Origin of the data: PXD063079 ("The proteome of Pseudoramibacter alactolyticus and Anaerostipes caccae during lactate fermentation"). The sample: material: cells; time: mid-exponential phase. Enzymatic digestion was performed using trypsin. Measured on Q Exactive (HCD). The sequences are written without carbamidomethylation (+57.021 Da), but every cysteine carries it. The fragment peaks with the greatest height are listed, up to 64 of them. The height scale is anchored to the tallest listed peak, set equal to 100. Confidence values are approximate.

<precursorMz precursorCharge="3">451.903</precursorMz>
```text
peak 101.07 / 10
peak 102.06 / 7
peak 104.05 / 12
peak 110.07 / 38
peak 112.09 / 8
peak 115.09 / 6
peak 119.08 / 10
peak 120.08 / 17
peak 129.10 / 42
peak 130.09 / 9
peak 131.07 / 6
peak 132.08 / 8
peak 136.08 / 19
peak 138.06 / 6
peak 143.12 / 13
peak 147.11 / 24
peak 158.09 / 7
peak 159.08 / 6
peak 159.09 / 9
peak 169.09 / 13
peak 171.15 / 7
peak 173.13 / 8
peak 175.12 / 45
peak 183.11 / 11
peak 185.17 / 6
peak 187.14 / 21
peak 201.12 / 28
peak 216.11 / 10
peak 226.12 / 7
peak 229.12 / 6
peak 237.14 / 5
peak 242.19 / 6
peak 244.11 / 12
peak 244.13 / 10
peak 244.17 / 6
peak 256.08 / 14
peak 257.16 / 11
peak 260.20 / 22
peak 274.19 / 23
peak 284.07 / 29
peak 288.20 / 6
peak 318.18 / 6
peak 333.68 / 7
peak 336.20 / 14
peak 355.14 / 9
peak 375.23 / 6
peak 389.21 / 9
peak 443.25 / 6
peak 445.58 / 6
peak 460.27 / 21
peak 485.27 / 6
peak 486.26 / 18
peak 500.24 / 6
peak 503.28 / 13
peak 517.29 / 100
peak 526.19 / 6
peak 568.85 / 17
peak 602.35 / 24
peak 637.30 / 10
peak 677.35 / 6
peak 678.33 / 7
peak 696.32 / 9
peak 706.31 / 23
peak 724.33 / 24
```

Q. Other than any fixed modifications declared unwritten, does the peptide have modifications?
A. None to report.

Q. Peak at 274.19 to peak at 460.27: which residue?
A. The gap amounts to 186.08; the matching residue is tryptophan (W) at residue mass 186.08.

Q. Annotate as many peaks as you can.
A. E immonium at 102.06, H immonium at 110.07, R-NH3 immonium at 112.09, y1-NH3 at 158.09, W immonium at 159.09, a2 at 171.15, y1 at 175.12, y2-NH3 at 257.16, y2 at 274.19, b3 at 336.20, y3 at 460.27, y4 at 517.29, b6 at 637.30, prec 2+ at 677.35, b7-H2O at 706.31, b7 at 724.33

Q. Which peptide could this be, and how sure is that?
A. VVHEDGSIGWVR (very high, 99%)